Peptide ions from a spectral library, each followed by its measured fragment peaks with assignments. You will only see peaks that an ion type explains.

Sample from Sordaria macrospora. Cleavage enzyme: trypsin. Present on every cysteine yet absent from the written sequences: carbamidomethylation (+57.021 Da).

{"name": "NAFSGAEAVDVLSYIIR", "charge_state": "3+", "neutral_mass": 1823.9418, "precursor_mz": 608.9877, "MZ": [136.0753, 158.0923, 175.1187, 186.0873, 187.1075, 201.0880, 215.1025, 235.1084, 271.1765, 286.1409, 288.2007, 316.1261, 333.1559, 401.2856, 415.1785, 530.2292, 531.2163, 548.2471, 564.3494, 651.3817, 659.2748, 660.2700, 677.2858, 730.3160, 731.2953, 746.4565, 748.3231, 764.4657, 847.3861, 863.5351, 962.4185, 963.4215, 978.5596, 1077.6246], "intensity": [9, 16, 13, 12, 6, 3, 10, 2, 3, 2, 6, 1, 13, 11, 1, 3, 3, 2, 28, 100, 3, 7, 8, 2, 14, 2, 14, 65, 3, 21, 7, 7, 56, 3], "label": ["Imm-Y", "a2", "y1", "b2", "internal VD-CO", "internal AE", "internal VD", "internal FS", "y2-NH3", "internal AVD", "y2", "b3-NH3", "b3", "y3", "internal EAVD", "b6-H2O", "b6-NH3", "b6", "y4", "y5", "b7-H2O", "b7-NH3", "b7", "b8-H2O", "b8-NH3", "y6-H2O", "b8", "y6", "b9", "y7", "b10", "b10 isotope", "y8", "y9"]}
Confidence: 99%

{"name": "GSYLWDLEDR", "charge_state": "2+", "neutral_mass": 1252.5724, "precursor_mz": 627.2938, "MZ": [136.0754, 145.0614, 158.0916, 175.1190, 229.1171, 249.1586, 272.1750, 277.1542, 280.1297, 290.1127, 290.1458, 300.1708, 302.1111, 308.1239, 393.2112, 408.6797, 419.1879, 421.2098, 532.2725, 607.2872, 618.2905, 647.2987, 816.3505, 833.3772, 946.4626, 1109.5182], "intensity": [83, 1, 1, 16, 1, 8, 1, 3, 2, 42, 10, 1, 2, 20, 5, 2, 4, 2, 31, 2, 1, 43, 2, 100, 26, 4], "label": ["Imm-Y", "b2", "y1-NH3", "y1", "internal DL", "internal YL-CO", "internal LW-CO", "internal YL", "a3", "b3-H2O", "y2", "internal LW", "internal WD", "b3", "a4", "y6-NH3++", "y3", "b4", "y4", "b5", "p-H2O++", "y5", "y6-NH3", "y6", "y7", "y8"]}
Confidence: 99%

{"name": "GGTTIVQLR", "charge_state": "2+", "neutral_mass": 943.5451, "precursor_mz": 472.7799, "MZ": [72.0812, 74.0604, 84.0447, 86.0968, 87.0564, 115.0500, 159.0757, 175.1194, 185.0919, 187.1438, 188.1022, 197.1291, 198.0869, 203.1019, 215.1391, 216.0977, 228.1335, 271.1754, 288.2027, 299.1345, 314.7097, 317.1450, 399.2346, 406.7531, 412.2180, 416.2607, 435.2601, 498.2999, 515.3301, 628.4142, 729.4606], "intensity": [4, 9, 6, 7, 1, 1, 1, 10, 9, 8, 2, 3, 5, 1, 4, 6, 3, 4, 7, 20, 2, 3, 3, 3, 3, 24, 4, 2, 100, 47, 23], "label": ["Imm-V", "Imm-T", "Imm-Q-NH3", "Imm-L/I", "a2", "b2", "internal GT", "y1", "internal TT-H2O", "internal TI-CO", "a3", "internal TI-H2O", "b3-H2O", "internal TT", "internal TI", "b3", "internal VQ", "y2-NH3", "y2", "b4-H2O", "y5++", "b4", "y3-NH3", "y7-H2O++", "b5-H2O", "y3", "y8-H2O++", "y4-NH3", "y4", "y5", "y6"]}
Confidence: 99%

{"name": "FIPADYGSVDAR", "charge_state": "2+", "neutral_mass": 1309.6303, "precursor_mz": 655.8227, "MZ": [120.0809, 136.0758, 141.1021, 158.0926, 169.0972, 175.1190, 183.1492, 211.1439, 229.1300, 233.1648, 246.1559, 261.1588, 284.1235, 361.1855, 447.1856, 460.2496, 504.2069, 516.7405, 525.7458, 547.2808, 591.2394, 604.3054, 767.3660, 864.3844, 882.3953, 935.4177, 953.4324, 1032.4783, 1050.4819], "intensity": [34, 34, 31, 3, 35, 9, 6, 3, 2, 64, 69, 9, 47, 5, 9, 4, 4, 5, 64, 11, 2, 51, 64, 2, 94, 4, 62, 2, 100], "label": ["Imm-F", "Imm-Y", "internal PA-CO", "y1-NH3", "internal PA", "y1", "internal IP-CO", "internal IP", "y2-NH3", "a2", "y2", "b2", "internal PAD", "y3", "internal PADY", "y4", "internal PADYG", "y10-H2O++", "y10++", "y5", "internal PADYGS", "y6", "y7", "y8-H2O", "y8", "y9-H2O", "y9", "y10-H2O", "y10"]}
Confidence: 99%

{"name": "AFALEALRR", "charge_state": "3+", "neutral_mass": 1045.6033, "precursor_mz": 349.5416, "MZ": [86.0971, 112.0872, 120.0810, 157.1335, 175.1190, 185.1281, 191.1177, 215.1395, 219.1124, 243.1325, 258.1738, 314.1708, 322.6962, 370.7250, 379.2365, 385.2081, 414.7559, 427.2763, 470.2706, 488.2896, 498.3150, 515.3387, 627.3573, 644.3887, 740.4464], "intensity": [17, 7, 100, 29, 22, 12, 73, 3, 17, 2, 6, 3, 5, 1, 16, 2, 68, 2, 2, 18, 11, 4, 18, 6, 2], "label": ["Imm-L/I", "Imm-R-NH3", "Imm-F", "internal AL-CO", "y1", "internal AL", "a2", "internal LE-CO", "b2", "internal LE", "y4++", "internal ALE", "y5++", "y6-NH3++", "y6++", "internal ALEA", "y7++", "y3-NH3", "internal EALR", "y8++", "y4-NH3", "y4", "y5-NH3", "y5", "y6-NH3"]}
Confidence: 99%